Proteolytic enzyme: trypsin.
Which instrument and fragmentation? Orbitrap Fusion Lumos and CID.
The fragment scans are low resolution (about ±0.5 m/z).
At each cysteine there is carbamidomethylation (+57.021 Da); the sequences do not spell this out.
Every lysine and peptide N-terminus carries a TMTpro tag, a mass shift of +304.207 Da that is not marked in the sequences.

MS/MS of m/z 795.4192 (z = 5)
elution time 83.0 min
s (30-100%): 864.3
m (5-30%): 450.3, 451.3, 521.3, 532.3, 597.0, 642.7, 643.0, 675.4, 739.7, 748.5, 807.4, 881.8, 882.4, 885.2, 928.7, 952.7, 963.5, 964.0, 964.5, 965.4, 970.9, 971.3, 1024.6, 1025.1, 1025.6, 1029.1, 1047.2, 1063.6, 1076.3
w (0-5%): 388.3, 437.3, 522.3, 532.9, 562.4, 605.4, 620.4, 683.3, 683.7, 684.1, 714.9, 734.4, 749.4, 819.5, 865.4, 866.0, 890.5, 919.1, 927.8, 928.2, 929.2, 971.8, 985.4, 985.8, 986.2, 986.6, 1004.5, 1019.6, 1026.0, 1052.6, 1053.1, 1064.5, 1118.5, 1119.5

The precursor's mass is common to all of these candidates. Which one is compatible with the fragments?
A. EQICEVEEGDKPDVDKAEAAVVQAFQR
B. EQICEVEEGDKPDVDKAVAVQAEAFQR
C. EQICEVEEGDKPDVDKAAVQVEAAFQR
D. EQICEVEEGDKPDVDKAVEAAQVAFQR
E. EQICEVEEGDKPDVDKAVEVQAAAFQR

Result: D, EQICEVEEGDKPDVDKAVEAAQVAFQR. Ion matches (b and y): 21 for A, 20 for B, 18 for C, 26 for D and 21 for E.

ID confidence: 0.99
Ion assignments: y3 450.3, y4 521.3, y5 620.4, y6 748.5, y7 819.5, y8 890.5, y9 1019.6, y10 1118.5, y16 2+ 1024.6, y19 3+ 885.2, y21 3+ 971.3, b2 562.4, b3 675.4, b5 964.5, b6 1063.6, b11 2+ 963.5, b17 3+ 952.7, y3 M+1 451.3, y4 M+1 522.3, y6 M+1 749.4, b5 M+1 965.4, b6 M+1 1064.5